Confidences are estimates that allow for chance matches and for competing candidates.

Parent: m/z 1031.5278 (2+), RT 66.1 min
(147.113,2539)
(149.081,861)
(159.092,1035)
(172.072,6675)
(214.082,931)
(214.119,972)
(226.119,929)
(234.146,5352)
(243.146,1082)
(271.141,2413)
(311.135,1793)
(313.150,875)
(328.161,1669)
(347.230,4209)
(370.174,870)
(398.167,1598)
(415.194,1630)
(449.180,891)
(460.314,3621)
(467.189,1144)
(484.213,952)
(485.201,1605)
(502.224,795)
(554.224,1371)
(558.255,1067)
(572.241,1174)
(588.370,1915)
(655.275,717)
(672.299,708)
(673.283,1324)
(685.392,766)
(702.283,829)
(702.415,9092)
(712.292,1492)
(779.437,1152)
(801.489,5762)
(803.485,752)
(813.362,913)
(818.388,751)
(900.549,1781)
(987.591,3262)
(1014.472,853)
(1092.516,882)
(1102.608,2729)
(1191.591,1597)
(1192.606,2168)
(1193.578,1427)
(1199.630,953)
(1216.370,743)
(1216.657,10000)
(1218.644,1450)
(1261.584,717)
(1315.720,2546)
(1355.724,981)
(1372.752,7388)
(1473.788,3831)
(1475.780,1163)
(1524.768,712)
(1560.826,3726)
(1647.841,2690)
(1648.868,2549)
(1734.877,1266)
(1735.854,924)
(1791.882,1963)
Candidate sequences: {"GNVGSSSTGVNDSVVNQLLSK": "98%"}
Calculated mass: 2061.0338 Da | Precursor mass error: +3.5 ppm | Backbone bonds with an ion: 19 of 20 | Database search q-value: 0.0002
Explained peaks: y1 = 147.113; b2 = 172.072; internal NV = 214.119; y2 = 234.146; a3 = 243.146; b3 = 271.141; b4-NH3 = 311.135; b4 = 328.161; y3 = 347.230; b5-NH3 = 398.167; b5 = 415.194; y4 = 460.314; b6-H2O = 484.213; b6-NH3 = 485.201; b6 = 502.224; b7-NH3 = 572.241; y5 = 588.370; b8-H2O = 672.299; b8-NH3 = 673.283; y6-NH3 = 685.392; y6 = 702.415; y7 = 801.489; y8 = 900.549; y9 = 987.591; y10 = 1102.608; y11-NH3 = 1199.630; y11 = 1216.657; b14 = 1261.584; y12 = 1315.720; y13-NH3 = 1355.724; y13 = 1372.752; y14 = 1473.788; y15 = 1560.826; y16 = 1647.841; y17 = 1734.877; y18 = 1791.882

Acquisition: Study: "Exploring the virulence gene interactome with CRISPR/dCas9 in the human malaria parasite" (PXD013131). Species sampled: Plasmodium falciparum 3D7. Recorded for this sample: strain: 3D7. Proteolytic enzyme: trypsin. Instrument: Q Exactive HF-X (fragmentation by HCD).